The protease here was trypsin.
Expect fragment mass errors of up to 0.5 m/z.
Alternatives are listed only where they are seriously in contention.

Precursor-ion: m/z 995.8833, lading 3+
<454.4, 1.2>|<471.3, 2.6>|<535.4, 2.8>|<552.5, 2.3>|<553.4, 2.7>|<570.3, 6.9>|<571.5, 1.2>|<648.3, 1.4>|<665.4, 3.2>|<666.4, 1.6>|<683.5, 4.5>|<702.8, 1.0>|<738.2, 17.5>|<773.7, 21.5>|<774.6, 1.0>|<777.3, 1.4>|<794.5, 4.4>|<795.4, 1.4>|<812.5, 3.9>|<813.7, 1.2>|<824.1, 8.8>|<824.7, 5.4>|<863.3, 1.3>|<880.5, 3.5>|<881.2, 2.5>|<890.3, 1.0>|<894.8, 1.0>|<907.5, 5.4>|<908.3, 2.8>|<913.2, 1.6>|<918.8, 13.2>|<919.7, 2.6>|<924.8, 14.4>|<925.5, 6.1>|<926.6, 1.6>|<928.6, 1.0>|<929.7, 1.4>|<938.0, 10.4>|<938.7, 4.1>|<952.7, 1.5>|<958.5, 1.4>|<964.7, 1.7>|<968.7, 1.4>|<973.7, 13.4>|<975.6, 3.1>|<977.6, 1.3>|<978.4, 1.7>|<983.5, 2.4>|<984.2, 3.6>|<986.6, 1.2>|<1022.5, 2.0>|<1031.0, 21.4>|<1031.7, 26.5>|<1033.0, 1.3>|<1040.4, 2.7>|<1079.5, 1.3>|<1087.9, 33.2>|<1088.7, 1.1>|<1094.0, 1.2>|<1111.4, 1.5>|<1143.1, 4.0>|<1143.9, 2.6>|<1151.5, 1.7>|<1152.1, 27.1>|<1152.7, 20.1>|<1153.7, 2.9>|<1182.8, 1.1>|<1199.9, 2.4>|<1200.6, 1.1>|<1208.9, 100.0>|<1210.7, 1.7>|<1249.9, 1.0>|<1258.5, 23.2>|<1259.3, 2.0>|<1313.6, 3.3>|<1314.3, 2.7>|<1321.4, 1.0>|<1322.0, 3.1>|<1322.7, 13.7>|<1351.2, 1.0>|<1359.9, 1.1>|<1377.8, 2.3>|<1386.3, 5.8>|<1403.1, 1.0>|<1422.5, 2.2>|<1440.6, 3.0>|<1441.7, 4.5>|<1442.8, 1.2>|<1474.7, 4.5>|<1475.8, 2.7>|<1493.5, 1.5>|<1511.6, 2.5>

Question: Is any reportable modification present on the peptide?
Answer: Nope.

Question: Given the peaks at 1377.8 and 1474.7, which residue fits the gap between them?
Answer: For a gap of 96.9, the match is proline (P), with residue mass 97.1.

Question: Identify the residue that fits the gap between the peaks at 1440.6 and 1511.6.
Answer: They sit 71.0 apart, and that matches alanine (A) (residue mass 71.0).

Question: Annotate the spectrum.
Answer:
1377.8 y13
1474.7 y14
738.2 y14++
773.7 y15++
824.1 y16++
880.5 y17++
938.0 y18++
1152.1 y22++
1208.9 y23++
1258.5 y24++
1386.3 y26++
924.8 y26+++
471.3 b4
570.3 b5
683.5 b6
812.5 b7
925.5 b8
1040.4 b9
1440.6 b13
1511.6 b14
665.4 b6-H2O
794.5 b7-H2O
918.8 b17++ or y26-H2O+++
973.7 y19++ or b19-H2O++
1031.0 y20++ or b20-H2O++
1087.9 y21++ or b21-H2O++
1322.7 b12-NH3 or y25++
666.4 b6-H2O isotope
795.4 b7-H2O isotope
926.6 b8 isotope
1475.8 y14 isotope

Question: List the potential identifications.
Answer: LTQQVIELDADLTAPINAGDNIGHLIIK - 99%